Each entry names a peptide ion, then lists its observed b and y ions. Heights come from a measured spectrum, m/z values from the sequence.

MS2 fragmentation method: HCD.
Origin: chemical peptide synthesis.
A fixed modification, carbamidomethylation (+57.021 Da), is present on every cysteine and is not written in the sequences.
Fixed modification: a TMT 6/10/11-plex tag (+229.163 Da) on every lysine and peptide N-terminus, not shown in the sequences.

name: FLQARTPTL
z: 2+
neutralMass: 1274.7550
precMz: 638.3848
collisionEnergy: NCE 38
peaks:
  132.102: 2  # y1
  233.150: 29  # y2
  330.202: 70  # y3
  377.239: 91  # b1
  423.263: 100  # b5²⁺
  431.250: 20  # y4
  473.787: 26  # b6²⁺
  490.323: 60  # b2
  522.314: 4  # b7²⁺
  572.837: 33  # b8²⁺
  587.351: 12  # y5
  618.381: 80  # b3
  658.388: 22  # y6
  689.418: 39  # b4
  786.447: 39  # y7
  845.519: 5  # b5
  899.531: 60  # y8
  946.567: 4  # b6

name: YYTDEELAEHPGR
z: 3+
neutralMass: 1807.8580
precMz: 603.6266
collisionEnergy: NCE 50
peaks:
  175.119: 65  # y1
  232.140: 12  # y2
  233.630: 4  # y4²⁺
  329.193: 100  # y3
  393.234: 91  # b1
  466.252: 31  # y4
  556.297: 39  # b2
  595.295: 8  # y5
  657.345: 14  # b3
  666.332: 18  # y6
  772.371: 88  # b4
  779.416: 5  # y7
  901.414: 21  # b5
  1030.457: 10  # b6

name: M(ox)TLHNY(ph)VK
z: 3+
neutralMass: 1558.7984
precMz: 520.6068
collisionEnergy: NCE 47
peaks:
  364.702: 6  # b4²⁺
  376.276: 100  # y1
  377.206: 14  # b1
  421.723: 5  # b5²⁺
  475.344: 45  # y2
  478.253: 27  # b2
  485.241: 14  # y5²⁺
  541.784: 4  # y6²⁺
  591.337: 14  # b3
  718.374: 14  # y3
  832.417: 18  # y4
  969.476: 1  # y5

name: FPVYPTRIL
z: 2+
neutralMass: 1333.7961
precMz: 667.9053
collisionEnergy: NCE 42
peaks:
  132.102: 2  # y1
  245.186: 4  # y2
  300.197: 1  # y5²⁺
  377.239: 100  # b1
  401.287: 6  # y3
  474.291: 13  # b2
  502.335: 2  # y4
  545.816: 14  # b7²⁺
  573.360: 48  # b3
  599.388: 28  # y5
  736.423: 41  # b4
  762.451: 16  # y6
  833.476: 1  # b5
  861.519: 8  # y7
  934.524: 4  # b6
  958.572: 77  # y8